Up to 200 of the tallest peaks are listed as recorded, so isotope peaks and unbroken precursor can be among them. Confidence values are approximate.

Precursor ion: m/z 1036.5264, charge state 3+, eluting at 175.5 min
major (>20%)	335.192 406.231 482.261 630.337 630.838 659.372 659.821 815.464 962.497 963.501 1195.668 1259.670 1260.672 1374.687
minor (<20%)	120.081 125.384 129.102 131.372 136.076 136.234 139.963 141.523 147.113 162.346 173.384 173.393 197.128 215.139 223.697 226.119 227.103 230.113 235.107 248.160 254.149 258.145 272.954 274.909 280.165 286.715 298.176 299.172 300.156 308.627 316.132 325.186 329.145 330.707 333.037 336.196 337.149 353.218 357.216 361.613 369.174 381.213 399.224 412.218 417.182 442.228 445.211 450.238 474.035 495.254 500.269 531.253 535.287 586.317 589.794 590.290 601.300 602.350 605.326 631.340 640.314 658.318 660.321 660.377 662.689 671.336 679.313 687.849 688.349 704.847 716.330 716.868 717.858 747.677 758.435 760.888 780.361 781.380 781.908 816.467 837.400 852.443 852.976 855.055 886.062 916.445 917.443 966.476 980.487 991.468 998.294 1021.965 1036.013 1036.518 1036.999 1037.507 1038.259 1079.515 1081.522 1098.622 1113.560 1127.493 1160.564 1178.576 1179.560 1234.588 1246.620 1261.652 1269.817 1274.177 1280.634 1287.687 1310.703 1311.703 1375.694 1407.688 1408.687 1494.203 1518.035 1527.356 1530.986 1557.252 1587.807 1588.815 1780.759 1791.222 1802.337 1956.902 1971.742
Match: ELGVTPM[Oxidation]ATYVTGALGGVDPSIM[Oxidation]GVGPVASTK, probability 0.99
PTMs: oxidation on M7 and oxidation on M23 | Calculated monoisotopic mass: 3106.5566 Da | Precursor error: +0.2 ppm | Explained intensity: 62% | Bonds covered: 19 of 31 | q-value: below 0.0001 | Observed mass: 3106.557 Da | Order taken from the database: E1-G3, P6-T9, T12-A14, G16-V18, P20-I22, P27-V28
What each peak is:
147.113 → y1
248.160 → y2
335.192 → y3
406.231 → y4
602.350 → y6
659.372 → y7
758.435 → y8
815.464 → y9
962.497 → y10
1259.670 → y13
630.337 → y13++
1374.687 → y14
687.849 → y14++
1587.807 → y17
300.156 → b3
399.224 → b4
500.269 → b5
916.445 → b9
1079.515 → b10
1178.576 → b11
1407.688 → b14
129.102 → y1-H2O
1098.622 → y12-CH4SO
1195.668 → y13-CH4SO
1310.703 → y14-CH4SO
381.213 → b4-H2O
482.261 → b5-H2O
852.443 → b9-CH4SO
1160.564 → b11-H2O
215.139 → a2
197.128 → internal PV
230.113 → internal TGA
254.149 → internal VGP
258.145 → internal GVT
280.165 → internal VTP-H2O
298.176 → internal VTP
299.172 → internal GALG
316.132 → internal PM[Oxidation]A
325.186 → internal GPVA
329.145 → internal GGVD
353.218 → internal VGPV
369.174 → internal GVDP
417.182 → internal TPM[Oxidation]A
445.211 → internal VTPM[Oxidation]
601.300 → internal PSIM[Oxidation]GV
679.313 → internal PM[Oxidation]ATYV
136.076 → imm Y
336.196 → y3 13C
630.838 → y13++ 13C
631.340 → y13++ 13C2
660.377 → y7 13C
688.349 → y14++ 13C
816.467 → y9 13C
917.443 → b9 13C
963.501 → y10 13C
1260.672 → y13 13C
1311.703 → y14-CH4SO 13C
1375.694 → y14 13C
1408.687 → b14 13C
1588.815 → y17 13C

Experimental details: Recorded for this sample: organism: human gut microbiota; material: fecal microbes (stool). For digestion, trypsin was used. Which instrument and fragmentation? Orbitrap Fusion and HCD.